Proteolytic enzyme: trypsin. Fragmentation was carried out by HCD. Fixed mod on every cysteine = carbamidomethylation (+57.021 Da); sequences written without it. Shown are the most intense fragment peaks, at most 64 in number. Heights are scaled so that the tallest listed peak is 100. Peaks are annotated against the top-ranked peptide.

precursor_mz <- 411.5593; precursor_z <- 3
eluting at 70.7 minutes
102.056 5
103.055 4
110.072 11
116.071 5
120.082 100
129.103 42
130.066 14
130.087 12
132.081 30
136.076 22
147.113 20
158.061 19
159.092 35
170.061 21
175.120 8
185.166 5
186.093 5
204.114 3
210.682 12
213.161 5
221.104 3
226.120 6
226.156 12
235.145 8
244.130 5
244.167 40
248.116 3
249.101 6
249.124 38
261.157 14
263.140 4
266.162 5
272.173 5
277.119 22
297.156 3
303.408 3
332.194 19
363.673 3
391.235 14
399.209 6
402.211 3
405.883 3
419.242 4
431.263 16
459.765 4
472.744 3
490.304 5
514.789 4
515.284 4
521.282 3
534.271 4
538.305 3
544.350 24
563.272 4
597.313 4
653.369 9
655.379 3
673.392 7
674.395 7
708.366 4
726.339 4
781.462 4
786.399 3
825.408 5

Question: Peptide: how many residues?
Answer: A total of 9 residues.

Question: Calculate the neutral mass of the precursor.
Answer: Using (m/z − 1.00728) × 3, the mass is 1231.656 Da.

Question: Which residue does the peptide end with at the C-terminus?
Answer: K, lysine.

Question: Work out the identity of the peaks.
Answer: 110.072 immonium H, 120.082 immonium F, 129.103 y1-H2O, 130.087 y1-NH3, 136.076 immonium Y, 147.113 y1, 159.092 immonium W, 226.156 y2-H2O, 235.145 int YV-CO, 244.167 y2, 261.157 y6+++, 263.140 int YV, 266.162 int HK, 363.673 b5-NH3++, 391.235 y3, 405.883 precursor-NH3+++, 459.765 y7++, 490.304 y4, 515.284 y8-NH3++, 538.305 int KYVF, 563.272 b4-NH3, 653.369 y5, 726.339 b5-NH3, 781.462 y6, 825.408 b6-NH3

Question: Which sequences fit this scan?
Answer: WQHKYVFPK
Conf.: high